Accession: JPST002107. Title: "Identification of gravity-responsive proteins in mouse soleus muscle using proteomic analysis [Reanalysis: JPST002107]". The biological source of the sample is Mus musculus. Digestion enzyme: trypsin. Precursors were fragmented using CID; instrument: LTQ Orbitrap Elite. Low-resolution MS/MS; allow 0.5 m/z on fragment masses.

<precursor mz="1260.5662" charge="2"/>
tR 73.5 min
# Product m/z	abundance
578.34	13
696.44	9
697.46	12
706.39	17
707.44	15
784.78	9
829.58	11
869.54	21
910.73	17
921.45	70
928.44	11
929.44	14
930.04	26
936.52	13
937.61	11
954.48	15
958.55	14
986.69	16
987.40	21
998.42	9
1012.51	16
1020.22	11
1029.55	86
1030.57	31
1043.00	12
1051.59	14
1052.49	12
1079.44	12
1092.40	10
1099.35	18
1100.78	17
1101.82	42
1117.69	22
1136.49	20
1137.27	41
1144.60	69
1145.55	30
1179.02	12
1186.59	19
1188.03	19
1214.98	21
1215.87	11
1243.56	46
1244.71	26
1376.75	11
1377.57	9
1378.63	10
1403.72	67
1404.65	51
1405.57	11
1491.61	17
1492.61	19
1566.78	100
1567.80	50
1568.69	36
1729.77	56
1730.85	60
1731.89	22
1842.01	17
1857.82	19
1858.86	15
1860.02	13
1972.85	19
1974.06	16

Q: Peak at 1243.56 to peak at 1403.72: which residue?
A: The difference is 160.16, which corresponds to cysteine (C) with carbamidomethylation, residue mass 160.03.

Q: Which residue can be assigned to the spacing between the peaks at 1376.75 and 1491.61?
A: gap=114.86; residue=aspartate (D); residue mass=115.03

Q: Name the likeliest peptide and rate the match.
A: FTAVEDQYYC[Carbamidomethyl]VDC[Carbamidomethyl]YKNFVAK - 99%

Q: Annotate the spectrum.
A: y5 at 578.34; y6 at 706.39; y7 at 869.54; y14²⁺ at 929.44; b8-H2O at 936.52; b8 at 954.48; y8-NH3 at 1012.51; y8 at 1029.55; y8 iso1 at 1030.57; y16²⁺ at 1051.59; y18²⁺ at 1136.49; y9 at 1144.60; y9 iso1 at 1145.55; y10 at 1243.56; y10 iso1 at 1244.71; b11 at 1376.75; b11 iso1 at 1377.57; y11 at 1403.72; y11 iso1 at 1404.65; b12 at 1491.61; b12 iso1 at 1492.61; y12 at 1566.78; y12 iso1 at 1567.80; y13 at 1729.77; y13 iso1 at 1730.85; y14 at 1857.82; y14 iso1 at 1858.86; y15 at 1972.85

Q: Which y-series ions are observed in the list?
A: y5, y6, y7, y8, y9, y10, y11, y12, y13, y14, y15, y16 and y18.